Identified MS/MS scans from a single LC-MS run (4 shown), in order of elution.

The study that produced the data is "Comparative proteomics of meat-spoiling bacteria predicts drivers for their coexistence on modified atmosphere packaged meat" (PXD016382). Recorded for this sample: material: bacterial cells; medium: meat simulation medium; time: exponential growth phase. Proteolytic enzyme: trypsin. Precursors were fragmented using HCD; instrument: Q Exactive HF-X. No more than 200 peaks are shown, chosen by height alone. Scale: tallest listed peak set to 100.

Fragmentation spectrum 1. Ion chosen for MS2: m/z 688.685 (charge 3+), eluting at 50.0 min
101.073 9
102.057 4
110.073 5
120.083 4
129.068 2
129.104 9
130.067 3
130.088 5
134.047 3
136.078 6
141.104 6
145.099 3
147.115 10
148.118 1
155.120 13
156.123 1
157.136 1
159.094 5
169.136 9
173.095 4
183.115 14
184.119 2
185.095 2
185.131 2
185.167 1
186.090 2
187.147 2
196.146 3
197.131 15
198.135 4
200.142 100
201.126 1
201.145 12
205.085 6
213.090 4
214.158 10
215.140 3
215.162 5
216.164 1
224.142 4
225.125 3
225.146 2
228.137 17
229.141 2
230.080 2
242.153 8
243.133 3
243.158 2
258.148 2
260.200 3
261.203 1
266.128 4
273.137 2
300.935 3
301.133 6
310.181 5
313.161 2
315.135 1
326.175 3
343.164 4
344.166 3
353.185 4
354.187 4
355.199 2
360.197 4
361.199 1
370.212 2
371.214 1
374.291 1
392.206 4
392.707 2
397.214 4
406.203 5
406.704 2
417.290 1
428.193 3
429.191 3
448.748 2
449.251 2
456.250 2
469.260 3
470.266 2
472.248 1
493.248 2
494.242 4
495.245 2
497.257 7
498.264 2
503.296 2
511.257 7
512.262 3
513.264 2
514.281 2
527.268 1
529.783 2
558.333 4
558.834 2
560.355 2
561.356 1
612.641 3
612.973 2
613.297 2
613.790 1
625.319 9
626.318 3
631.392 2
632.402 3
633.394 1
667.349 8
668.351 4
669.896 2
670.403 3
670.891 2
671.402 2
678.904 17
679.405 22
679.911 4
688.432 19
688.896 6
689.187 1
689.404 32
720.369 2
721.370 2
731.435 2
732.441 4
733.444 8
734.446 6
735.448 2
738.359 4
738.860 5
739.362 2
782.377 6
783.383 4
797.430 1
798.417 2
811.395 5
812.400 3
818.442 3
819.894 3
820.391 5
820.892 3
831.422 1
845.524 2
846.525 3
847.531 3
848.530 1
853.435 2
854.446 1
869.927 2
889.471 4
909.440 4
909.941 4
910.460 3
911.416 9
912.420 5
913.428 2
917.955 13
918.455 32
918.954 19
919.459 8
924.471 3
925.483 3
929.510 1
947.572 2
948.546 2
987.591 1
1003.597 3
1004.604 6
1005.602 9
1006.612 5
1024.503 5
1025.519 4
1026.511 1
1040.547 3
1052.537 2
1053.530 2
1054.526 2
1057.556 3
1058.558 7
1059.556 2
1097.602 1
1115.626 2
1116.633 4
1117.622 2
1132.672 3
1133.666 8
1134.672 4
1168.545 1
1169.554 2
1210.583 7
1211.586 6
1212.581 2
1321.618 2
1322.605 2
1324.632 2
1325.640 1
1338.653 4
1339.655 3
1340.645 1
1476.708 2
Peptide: NIPVYHQWLEDGVNSYK via the M+2 peak, probability 99%
Theoretical neutral mass: 2060.9956 Da
Explained intensity: 44%
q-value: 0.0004
Residues the ladder does not order: N1-I2, P3-V4, G12-V13
Fragment assignments:
m/z 101.073: imm(Q)
m/z 102.057: imm(E)
m/z 110.073: imm(H)
m/z 129.104: y1-H2O
m/z 130.088: y1-NH3
m/z 136.078: imm(Y)
m/z 147.115: y1
m/z 148.118: y1 isotope
m/z 159.094: imm(W)
m/z 200.142: a2
m/z 201.145: a2 isotope
m/z 228.137: b2
m/z 229.141: b2 isotope
m/z 310.181: y2
m/z 360.197: int(PVY)
m/z 361.199: int(PVY) isotope
m/z 397.214: y3
m/z 429.191: int(YHQ)
m/z 493.248: y4-H2O
m/z 497.257: int(PVYH)
m/z 498.264: int(PVYH) isotope
m/z 511.257: y4
m/z 512.262: y4 isotope
m/z 513.264: y4 2nd isotope
m/z 625.319: int(PVYHQ)
m/z 626.318: int(PVYHQ) isotope
m/z 667.349: y6
m/z 668.351: y6 isotope
m/z 738.359: y12^2+
m/z 738.860: y12^2+ isotope
m/z 739.362: y12^2+ 2nd isotope
m/z 782.377: y7
m/z 783.383: y7 isotope
m/z 811.395: int(PVYHQW)
m/z 812.400: int(PVYHQW) isotope
m/z 819.894: y13^2+
m/z 820.391: y13^2+ isotope
m/z 820.892: y13^2+ 2nd isotope
m/z 909.440: y15-NH3^2+
m/z 909.941: y15-NH3^2+ isotope
m/z 911.416: y8
m/z 912.420: y8 isotope
m/z 913.428: y8 2nd isotope
m/z 917.955: y15^2+
m/z 918.455: y15^2+ isotope
m/z 918.954: y15^2+ 2nd isotope
m/z 919.459: y15^2+ 3rd isotope
m/z 1024.503: y9
m/z 1210.583: y10
m/z 1211.586: y10 isotope
m/z 1212.581: y10 2nd isotope
m/z 1321.618: y11-NH3
m/z 1338.653: y11
m/z 1339.655: y11 isotope

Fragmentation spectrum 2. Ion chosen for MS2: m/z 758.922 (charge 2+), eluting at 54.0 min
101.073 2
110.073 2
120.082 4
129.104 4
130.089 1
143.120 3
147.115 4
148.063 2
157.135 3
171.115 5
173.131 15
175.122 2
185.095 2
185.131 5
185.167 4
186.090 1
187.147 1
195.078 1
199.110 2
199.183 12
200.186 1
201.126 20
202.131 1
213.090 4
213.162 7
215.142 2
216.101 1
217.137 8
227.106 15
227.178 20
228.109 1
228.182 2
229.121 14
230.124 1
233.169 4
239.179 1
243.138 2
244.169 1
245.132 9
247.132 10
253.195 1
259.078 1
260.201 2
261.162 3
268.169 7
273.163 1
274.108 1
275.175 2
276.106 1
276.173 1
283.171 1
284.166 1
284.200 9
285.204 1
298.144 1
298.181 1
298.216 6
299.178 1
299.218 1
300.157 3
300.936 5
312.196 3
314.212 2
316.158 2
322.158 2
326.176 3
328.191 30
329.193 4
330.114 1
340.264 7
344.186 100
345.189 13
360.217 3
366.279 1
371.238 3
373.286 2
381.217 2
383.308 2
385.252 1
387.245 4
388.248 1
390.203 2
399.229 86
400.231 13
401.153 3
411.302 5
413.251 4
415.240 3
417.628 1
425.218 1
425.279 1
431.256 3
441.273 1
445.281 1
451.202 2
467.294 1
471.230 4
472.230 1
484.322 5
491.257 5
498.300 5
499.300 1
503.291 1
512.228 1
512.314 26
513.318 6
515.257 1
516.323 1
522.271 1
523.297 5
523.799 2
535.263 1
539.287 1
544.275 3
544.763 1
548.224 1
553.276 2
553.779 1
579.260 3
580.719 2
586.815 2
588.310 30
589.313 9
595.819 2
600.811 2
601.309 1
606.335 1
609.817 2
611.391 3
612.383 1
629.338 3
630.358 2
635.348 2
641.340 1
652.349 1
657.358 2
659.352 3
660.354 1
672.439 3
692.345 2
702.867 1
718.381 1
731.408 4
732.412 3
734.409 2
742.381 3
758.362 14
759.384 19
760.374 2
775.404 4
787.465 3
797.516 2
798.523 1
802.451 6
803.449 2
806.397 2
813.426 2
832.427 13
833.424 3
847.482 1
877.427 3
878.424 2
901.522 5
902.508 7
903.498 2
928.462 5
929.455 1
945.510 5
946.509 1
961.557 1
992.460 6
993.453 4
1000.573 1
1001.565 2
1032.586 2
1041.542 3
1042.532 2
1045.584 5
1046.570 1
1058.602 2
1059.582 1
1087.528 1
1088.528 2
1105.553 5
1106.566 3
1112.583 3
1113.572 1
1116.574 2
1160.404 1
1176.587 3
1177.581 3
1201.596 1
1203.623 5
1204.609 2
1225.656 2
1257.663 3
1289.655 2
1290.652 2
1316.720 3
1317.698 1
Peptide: ILLALDANLQEM(ox)R via the M+1 peak, probability 90%
Theoretical neutral mass: 1514.8127 Da
Explained intensity: 12%
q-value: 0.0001
Residues the ladder does not order: none
Fragment assignments:
m/z 101.073: imm(Q)
m/z 175.122: y1
m/z 199.183: a2
m/z 200.186: a2 isotope
m/z 227.178: b2
m/z 228.182: b2 isotope
m/z 322.158: y2
m/z 340.264: b3
m/z 383.308: a4
m/z 411.302: b4
m/z 451.202: y3
m/z 544.275: y9-H2O^2+
m/z 544.763: y9-NH3^2+
m/z 553.276: y9^2+
m/z 553.779: y9^2+ isotope
m/z 579.260: y4
m/z 692.345: y5
m/z 806.397: y6
m/z 877.427: y7
m/z 878.424: y7 isotope
m/z 928.462: y8-CH4SO
m/z 992.460: y8
m/z 1041.542: y9-CH4SO
m/z 1087.528: y9-H2O
m/z 1088.528: y9-NH3
m/z 1105.553: y9
m/z 1106.566: y9 isotope
m/z 1112.583: y10-CH4SO
m/z 1176.587: y10
m/z 1177.581: y10 isotope
m/z 1289.655: y11
m/z 1290.652: y11 isotope

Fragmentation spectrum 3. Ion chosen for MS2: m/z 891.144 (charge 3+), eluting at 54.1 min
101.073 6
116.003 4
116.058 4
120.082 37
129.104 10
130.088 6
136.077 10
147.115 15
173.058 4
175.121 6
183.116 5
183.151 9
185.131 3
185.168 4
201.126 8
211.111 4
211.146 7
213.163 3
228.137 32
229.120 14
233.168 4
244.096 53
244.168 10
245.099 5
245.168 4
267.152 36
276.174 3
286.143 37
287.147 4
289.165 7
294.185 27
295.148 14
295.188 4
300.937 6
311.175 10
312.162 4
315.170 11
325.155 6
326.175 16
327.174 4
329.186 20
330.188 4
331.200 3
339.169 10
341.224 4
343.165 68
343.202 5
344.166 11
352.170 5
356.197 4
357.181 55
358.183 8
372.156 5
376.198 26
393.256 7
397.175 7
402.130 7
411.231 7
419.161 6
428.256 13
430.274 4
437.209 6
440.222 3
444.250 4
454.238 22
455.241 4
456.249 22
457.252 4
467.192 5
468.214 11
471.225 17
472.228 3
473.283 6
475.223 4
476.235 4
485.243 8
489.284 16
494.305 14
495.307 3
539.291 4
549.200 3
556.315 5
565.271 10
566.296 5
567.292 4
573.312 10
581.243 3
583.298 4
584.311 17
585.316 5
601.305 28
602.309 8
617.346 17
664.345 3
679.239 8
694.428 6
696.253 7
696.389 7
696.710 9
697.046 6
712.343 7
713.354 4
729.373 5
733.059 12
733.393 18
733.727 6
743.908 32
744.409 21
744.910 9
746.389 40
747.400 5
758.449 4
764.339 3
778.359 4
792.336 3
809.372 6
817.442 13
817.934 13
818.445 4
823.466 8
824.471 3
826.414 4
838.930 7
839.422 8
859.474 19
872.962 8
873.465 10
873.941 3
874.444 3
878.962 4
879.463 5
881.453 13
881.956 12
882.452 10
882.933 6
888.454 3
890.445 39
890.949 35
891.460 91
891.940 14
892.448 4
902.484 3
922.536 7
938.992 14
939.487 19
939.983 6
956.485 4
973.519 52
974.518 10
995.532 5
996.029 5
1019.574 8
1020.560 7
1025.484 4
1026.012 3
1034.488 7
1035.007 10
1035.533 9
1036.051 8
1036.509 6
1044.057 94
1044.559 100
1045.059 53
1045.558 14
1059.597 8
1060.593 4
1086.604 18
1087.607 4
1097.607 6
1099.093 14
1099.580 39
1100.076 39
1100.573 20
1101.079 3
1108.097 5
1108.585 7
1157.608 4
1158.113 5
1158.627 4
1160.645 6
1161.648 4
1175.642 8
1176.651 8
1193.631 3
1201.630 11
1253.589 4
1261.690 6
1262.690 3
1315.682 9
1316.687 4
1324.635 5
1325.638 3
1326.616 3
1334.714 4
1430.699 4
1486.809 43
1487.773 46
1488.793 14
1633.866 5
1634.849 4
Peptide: IDGAVQPIDQFPQTTHVESITVFK via the M+1 peak, probability 99%
Theoretical neutral mass: 2669.3701 Da
Explained intensity: 51%
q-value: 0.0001
Residues the ladder does not order: I1-D2, D9-Q10, P12-Q13, S19-I20
Fragment assignments:
m/z 101.073: imm(Q)
m/z 120.082: imm(F)
m/z 129.104: y1-H2O
m/z 130.088: y1-NH3
m/z 147.115: y1
m/z 201.126: a2
m/z 211.111: b2-H2O
m/z 228.137: int(GAV)
m/z 229.120: b2
m/z 244.096: int(DGA)
m/z 245.099: int(DGA) isotope
m/z 276.174: y2-H2O
m/z 286.143: b3
m/z 287.147: b3 isotope
m/z 294.185: y2
m/z 295.188: y2 isotope
m/z 326.175: int(PID)
m/z 329.186: a4
m/z 330.188: a4 isotope
m/z 339.169: b4-H2O
m/z 343.165: int(DGAV)
m/z 344.166: int(DGAV) isotope
m/z 356.197: int(GAVQ)
m/z 357.181: b4
m/z 358.183: b4 isotope
m/z 393.256: y3
m/z 428.256: a5
m/z 454.238: int(QPID)
m/z 455.241: int(QPID) isotope
m/z 456.249: b5
m/z 457.252: b5 isotope
m/z 494.305: y4
m/z 495.307: y4 isotope
m/z 556.315: a6
m/z 566.296: b6-H2O
m/z 584.311: b6
m/z 585.316: b6 isotope
m/z 601.305: int(PIDQF)
m/z 602.309: int(PIDQF) isotope
m/z 664.345: b7-NH3
m/z 694.428: y6
m/z 743.908: y13^2+
m/z 744.409: y13^2+ isotope
m/z 744.910: y13^2+ 2nd isotope
m/z 817.442: y14^2+
m/z 823.466: y7
m/z 824.471: y7 isotope
m/z 872.962: y15-NH3^2+
m/z 873.465: y15-NH3^2+ isotope
m/z 922.536: y8
m/z 938.992: y16^2+
m/z 939.487: y16^2+ isotope
m/z 939.983: y16^2+ 2nd isotope
m/z 995.532: y17^2+
m/z 996.029: y17^2+ isotope
m/z 1044.057: y18^2+
m/z 1044.559: y18^2+ isotope
m/z 1045.059: y18^2+ 2nd isotope
m/z 1045.558: y18^2+ 3rd isotope
m/z 1059.597: y9
m/z 1060.593: y9 isotope
m/z 1099.580: y19-NH3^2+
m/z 1100.076: y19-NH3^2+ isotope
m/z 1100.573: y19-NH3^2+ 2nd isotope
m/z 1101.079: y19-NH3^2+ 3rd isotope
m/z 1108.097: y19^2+
m/z 1160.645: y10
m/z 1161.648: y10 isotope
m/z 1261.690: y11
m/z 1262.690: y11 isotope
m/z 1486.809: y13
m/z 1633.866: y14

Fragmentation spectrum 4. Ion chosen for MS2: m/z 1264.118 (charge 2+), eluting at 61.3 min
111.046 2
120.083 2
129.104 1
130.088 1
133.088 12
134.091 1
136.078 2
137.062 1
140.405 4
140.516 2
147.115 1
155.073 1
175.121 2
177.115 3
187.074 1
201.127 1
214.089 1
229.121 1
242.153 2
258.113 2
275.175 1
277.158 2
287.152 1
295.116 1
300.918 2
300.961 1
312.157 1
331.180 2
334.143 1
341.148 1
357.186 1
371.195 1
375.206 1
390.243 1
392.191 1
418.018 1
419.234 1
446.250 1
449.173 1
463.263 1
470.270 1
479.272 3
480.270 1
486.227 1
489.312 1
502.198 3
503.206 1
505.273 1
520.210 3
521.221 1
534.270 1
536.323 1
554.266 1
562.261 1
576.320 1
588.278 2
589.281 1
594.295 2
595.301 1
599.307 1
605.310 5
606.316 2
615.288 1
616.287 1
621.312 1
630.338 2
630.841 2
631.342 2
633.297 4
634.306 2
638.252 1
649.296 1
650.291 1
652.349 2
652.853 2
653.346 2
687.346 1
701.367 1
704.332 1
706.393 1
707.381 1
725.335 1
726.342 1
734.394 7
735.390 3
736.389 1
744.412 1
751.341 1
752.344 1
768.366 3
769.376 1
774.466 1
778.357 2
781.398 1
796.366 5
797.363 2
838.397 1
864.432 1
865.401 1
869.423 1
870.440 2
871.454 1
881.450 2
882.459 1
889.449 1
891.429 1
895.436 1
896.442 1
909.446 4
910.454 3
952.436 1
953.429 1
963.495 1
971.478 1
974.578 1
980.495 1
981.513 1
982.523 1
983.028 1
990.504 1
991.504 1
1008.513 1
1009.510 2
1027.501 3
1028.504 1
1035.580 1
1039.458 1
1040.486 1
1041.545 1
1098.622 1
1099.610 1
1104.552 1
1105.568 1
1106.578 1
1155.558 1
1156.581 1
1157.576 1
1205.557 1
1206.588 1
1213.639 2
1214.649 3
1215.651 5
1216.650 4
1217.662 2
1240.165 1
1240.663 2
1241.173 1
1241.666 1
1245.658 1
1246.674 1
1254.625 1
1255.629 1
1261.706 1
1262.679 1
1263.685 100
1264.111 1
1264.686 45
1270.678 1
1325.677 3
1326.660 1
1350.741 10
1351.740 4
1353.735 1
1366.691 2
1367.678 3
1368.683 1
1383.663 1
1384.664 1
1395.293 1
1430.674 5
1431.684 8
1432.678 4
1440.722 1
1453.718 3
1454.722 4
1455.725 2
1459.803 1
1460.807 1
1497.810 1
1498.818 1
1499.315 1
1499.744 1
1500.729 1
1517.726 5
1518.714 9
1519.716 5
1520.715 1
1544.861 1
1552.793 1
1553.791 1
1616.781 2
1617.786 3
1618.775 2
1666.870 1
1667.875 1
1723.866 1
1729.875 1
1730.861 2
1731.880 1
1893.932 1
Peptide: AGEFDLYLVSPQTSM(ox)YLDGFQK via the M+2 peak, probability 90%
Theoretical neutral mass: 2524.1832 Da
Explained intensity: 21%
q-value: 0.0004
Residues the ladder does not order: A1-E3, F4-D5, P11-Q12, T13-M15, G19-F20
Fragment assignments:
m/z 120.083: imm(F)
m/z 129.104: y1-H2O
m/z 130.088: y1-NH3
m/z 136.078: imm(Y)
m/z 147.115: y1
m/z 258.113: b3
m/z 275.175: y2
m/z 479.272: y4
m/z 502.198: b5-H2O
m/z 503.206: b5-H2O isotope
m/z 520.210: b5
m/z 594.295: y5
m/z 595.301: y5 isotope
m/z 615.288: b6-H2O
m/z 616.287: b6-H2O isotope
m/z 633.297: b6
m/z 634.306: b6 isotope
m/z 707.381: y6
m/z 768.366: a7
m/z 769.376: a7 isotope
m/z 778.357: b7-H2O
m/z 796.366: b7
m/z 797.363: b7 isotope
m/z 870.440: y7
m/z 881.450: a8
m/z 882.459: a8 isotope
m/z 891.429: b8-H2O
m/z 909.446: b8
m/z 910.454: b8 isotope
m/z 990.504: b9-H2O
m/z 991.504: b9-H2O isotope
m/z 1008.513: b9
m/z 1009.510: b9 isotope
m/z 1205.557: y10
m/z 1430.674: y12
m/z 1431.684: y12 isotope
m/z 1432.678: y12 2nd isotope
m/z 1453.718: y13-CH4SO
m/z 1454.722: y13-CH4SO isotope
m/z 1455.725: y13-CH4SO 2nd isotope
m/z 1517.726: y13
m/z 1552.793: y14-CH4SO
m/z 1553.791: y14-CH4SO isotope
m/z 1616.781: y14
m/z 1617.786: y14 isotope
m/z 1729.875: y15